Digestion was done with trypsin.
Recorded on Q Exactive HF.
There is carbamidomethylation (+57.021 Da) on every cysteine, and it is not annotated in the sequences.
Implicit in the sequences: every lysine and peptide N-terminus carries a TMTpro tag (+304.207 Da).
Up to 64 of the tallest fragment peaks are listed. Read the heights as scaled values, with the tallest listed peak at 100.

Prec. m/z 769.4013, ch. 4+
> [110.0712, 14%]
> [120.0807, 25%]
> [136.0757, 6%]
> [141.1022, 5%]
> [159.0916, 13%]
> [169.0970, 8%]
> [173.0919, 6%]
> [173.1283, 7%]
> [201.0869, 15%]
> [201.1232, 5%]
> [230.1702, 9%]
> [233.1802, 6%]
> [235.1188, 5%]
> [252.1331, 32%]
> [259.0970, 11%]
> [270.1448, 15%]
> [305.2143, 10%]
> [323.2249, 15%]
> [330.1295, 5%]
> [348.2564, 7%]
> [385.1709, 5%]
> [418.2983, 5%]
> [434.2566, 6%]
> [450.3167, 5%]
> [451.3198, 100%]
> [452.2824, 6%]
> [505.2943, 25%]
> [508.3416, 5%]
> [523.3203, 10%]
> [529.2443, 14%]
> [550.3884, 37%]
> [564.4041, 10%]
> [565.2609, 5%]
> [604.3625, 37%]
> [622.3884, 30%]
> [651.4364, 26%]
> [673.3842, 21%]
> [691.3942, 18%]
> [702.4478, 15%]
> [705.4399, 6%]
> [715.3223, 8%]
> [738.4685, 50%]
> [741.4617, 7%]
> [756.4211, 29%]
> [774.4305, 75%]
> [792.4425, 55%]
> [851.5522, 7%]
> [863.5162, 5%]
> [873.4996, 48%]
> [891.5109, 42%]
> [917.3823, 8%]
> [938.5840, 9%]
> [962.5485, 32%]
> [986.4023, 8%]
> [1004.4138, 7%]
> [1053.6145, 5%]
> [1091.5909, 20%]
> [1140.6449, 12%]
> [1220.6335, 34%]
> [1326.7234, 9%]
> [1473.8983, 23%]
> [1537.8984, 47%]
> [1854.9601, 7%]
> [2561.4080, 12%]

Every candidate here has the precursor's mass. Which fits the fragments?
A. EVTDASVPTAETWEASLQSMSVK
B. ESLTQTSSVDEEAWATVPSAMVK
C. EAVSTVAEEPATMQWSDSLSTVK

C = EAVSTVAEEPATMQWSDSLSTVK.

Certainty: 99%
Explained peaks:
ion	m/z
y1	451.3198
y2	550.3884
y3	651.4364
y4	738.4685
y5	851.5522
y6	938.5840
y7	1053.6145
y8	1140.6449
y9	1326.7234
y14	1854.9601
b1	434.2566
b2	505.2943
b3	604.3625
b4	691.3942
b5	792.4425
b6	891.5109
b7	962.5485
b8	1091.5909
b9	1220.6335
b4-H2O	673.3842
b5-H2O	774.4305
b6-H2O	873.4996
a6	863.5162
int. PA-CO	141.1022
int. PA	169.0970
int. AT	173.0919
int. TV-CO	173.1283
int. AE	201.0869
int. TV	201.1232
int. PAT-H2O	252.1331
int. PAT	270.1448
int. AEE	330.1295
int. PATMQ	529.2443
int. PATMQW	715.3223
W immonium	159.0916
whole tag	305.2143